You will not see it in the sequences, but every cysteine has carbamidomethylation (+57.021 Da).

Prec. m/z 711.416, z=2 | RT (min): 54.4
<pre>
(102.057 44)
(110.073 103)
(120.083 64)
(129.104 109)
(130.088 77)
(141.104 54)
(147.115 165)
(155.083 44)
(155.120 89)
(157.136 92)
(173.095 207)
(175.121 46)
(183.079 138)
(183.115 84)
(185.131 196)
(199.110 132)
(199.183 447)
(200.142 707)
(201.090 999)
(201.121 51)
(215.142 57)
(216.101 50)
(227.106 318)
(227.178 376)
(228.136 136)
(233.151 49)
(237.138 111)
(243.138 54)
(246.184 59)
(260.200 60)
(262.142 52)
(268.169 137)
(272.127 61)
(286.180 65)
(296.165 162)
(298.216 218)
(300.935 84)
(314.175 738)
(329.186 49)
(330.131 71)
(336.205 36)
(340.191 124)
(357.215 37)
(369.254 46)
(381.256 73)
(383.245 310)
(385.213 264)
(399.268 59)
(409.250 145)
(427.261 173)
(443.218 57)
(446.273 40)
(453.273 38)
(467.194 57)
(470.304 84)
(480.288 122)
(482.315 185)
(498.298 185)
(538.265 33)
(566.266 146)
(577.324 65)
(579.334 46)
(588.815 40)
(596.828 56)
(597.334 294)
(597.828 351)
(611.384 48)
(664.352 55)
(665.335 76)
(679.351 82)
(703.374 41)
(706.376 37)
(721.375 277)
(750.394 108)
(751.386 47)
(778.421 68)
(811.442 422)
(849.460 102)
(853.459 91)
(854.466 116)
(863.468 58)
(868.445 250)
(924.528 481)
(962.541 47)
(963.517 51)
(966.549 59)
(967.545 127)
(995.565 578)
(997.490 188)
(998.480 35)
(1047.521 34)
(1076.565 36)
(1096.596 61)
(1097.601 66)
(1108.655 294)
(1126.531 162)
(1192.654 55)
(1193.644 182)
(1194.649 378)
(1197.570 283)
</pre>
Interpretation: EAILALVDDVHVK
Reliability: almost certain
Other contenders: none
PTMs: none | Chemical formula: C64H108N16O20 | Calculated monoisotopic mass: 1420.7926 Da | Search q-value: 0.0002 | Source protein: Tagatose-6-phosphate kinase (pfkB, A0A7Z8CY49)
Peak assignments: 147.12 [y1 +K] | 246.18 [y2 +V] | 383.25 [y3 +H] | 482.32 [y4 +V] | 811.44 [y7 +VDD] | 924.53 [y8 +L] | 995.57 [y9 +A] | 1108.66 [y10 +L] | 201.09 [b2 +EA] | 314.18 [b3 +I] | 427.26 [b4 +L] | 498.30 [b5 +A] | 611.38 [b6 +L] | 129.10 [y1-18] | 130.09 [y1-17] | 579.33 [y5-18] | 183.08 [b2-18] | 296.17 [b3-18] | 409.25 [b4-18] | 480.29 [b5-18] | 102.06 [a1] | 173.10 [a2] | 286.18 [a3] | 399.27 [a4] | 470.30 [a5] | 157.14 [int(AI-28)] | 185.13 [int(AI)] | 237.14 [int(VH)] | 336.21 [int(VHV)] | 369.25 [int(AILA)] | 443.22 [int(LVDD)] | 467.19 [int(DDVH)] | 110.07 [immonium H]
Likely co-fragmented peptide: LLAEEFGSMTGIR, 2+, precursor 712.38. Ions: 175.12 [y1] | 227.18 [b2] | 298.22 [b3] | 577.32 [y5] | 664.35 [y6] | 703.37 [b6] | 721.38 [y7] | 868.45 [y8] | 997.49 [y9] | 1126.53 [y10] | 1197.57 [y11]

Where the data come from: Sample conditions: material: bacterial cells; medium: meat simulation medium; time: exponential growth phase. Enzyme: trypsin. Measured on Q Exactive HF-X (HCD).